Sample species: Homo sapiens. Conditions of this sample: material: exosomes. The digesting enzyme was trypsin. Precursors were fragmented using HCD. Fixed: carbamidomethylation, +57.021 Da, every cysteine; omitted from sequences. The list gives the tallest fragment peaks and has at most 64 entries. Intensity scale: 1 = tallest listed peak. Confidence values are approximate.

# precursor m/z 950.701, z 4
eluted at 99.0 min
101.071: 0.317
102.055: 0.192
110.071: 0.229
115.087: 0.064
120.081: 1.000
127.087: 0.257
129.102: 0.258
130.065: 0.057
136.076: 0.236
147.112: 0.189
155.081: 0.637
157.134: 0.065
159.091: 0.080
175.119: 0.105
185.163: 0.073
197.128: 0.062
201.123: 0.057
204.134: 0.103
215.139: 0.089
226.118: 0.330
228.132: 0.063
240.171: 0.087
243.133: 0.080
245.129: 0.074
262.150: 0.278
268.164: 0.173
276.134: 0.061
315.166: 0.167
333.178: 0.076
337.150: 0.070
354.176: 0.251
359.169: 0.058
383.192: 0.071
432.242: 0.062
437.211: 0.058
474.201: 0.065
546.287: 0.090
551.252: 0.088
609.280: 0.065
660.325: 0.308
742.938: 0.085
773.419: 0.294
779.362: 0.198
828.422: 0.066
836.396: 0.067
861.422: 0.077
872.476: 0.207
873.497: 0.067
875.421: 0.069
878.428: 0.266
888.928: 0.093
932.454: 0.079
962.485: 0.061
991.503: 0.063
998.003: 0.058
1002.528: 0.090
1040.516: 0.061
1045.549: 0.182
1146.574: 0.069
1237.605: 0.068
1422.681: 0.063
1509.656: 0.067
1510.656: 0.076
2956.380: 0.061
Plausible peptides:
* GPLPGVEFVLEHDGEEAPQQFSEDGDFVINNVEGK as its M+1 isotope: 0.80
Identified fragments:
101.07	imm(Q)
102.06	imm(E)
110.07	imm(H)
120.08	imm(F)
127.09	a2
129.10	y1-H2O
147.11	y1
155.08	b2
204.13	y2
215.14	internal-LE-CO
226.12	internal-PQ
228.13	internal-IN
240.17	a3
243.13	internal-LE
268.16	b3
276.13	internal-QF
315.17	y3-H2O
333.18	y3
354.18	internal-PQQ
383.19	internal-PGVE
432.24	y4
546.29	y5
660.33	y6
773.42	y7
872.48	y8
888.93	b17++
1002.53	y9-NH3